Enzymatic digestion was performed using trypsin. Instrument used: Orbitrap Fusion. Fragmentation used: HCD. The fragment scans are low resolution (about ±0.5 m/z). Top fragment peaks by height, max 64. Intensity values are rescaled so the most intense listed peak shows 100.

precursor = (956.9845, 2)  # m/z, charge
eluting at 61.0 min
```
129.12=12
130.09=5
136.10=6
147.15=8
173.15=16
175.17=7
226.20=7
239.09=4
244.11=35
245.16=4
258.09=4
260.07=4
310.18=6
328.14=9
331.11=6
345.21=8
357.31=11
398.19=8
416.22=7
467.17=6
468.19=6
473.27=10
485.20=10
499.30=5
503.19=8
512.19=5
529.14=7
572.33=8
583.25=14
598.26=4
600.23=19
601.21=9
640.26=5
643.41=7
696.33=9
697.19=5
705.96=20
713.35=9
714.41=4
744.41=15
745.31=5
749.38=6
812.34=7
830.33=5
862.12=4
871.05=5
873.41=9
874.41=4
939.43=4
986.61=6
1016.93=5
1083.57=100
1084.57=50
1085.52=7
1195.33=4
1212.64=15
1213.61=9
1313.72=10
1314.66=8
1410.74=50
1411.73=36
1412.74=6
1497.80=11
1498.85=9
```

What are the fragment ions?
| m/z | ion |
|---|---|
| 175.17 | y1 |
| 345.21 | y3 |
| 473.27 | y4 |
| 572.33 | y5 |
| 643.41 | y6 |
| 744.41 | y7 |
| 873.41 | y8 |
| 986.61 | y9 |
| 1083.57 | y10 |
| 1212.64 | y11 |
| 1313.72 | y12 |
| 1410.74 | y13 |
| 705.96 | y13 2+ |
| 1497.80 | y14 |
| 749.38 | y14 2+ |
| 871.05 | y17 2+ |
| 173.15 | b2 |
| 244.11 | b3 |
| 416.22 | b5 |
| 503.19 | b6 |
| 600.23 | b7 |
| 830.33 | b9 |
| 328.14 | y3-NH3 |
| 226.20 | b3-H2O |
| 398.19 | b5-H2O |
| 485.20 | b6-H2O |
| 583.25 | b7-NH3 |
| 812.34 | b9-H2O |
| 601.21 | b7 M+1 |
| 745.31 | y7 M+1 |
| 874.41 | y8 M+1 |
| 1084.57 | y10 M+1 |
| 1213.61 | y11 M+1 |
| 1314.66 | y12 M+1 |
| 1411.73 | y13 M+1 |
| 1498.85 | y14 M+1 |

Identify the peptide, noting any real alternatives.
TAAGDSPTEPLETAVQGIR [99%]

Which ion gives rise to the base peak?
Peak at m/z 1083.57, assigned y10: the last 10 residues (PLETAVQGIR), charge 1+.

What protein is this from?
MICOS complex subunit MIC60 (immt.L, A0A974DWF5), residues 592 to 610.

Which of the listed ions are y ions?
y1, y3, y4, y5, y6, y7, y8, y9, y10, y11, y12, y13, y14 and y17.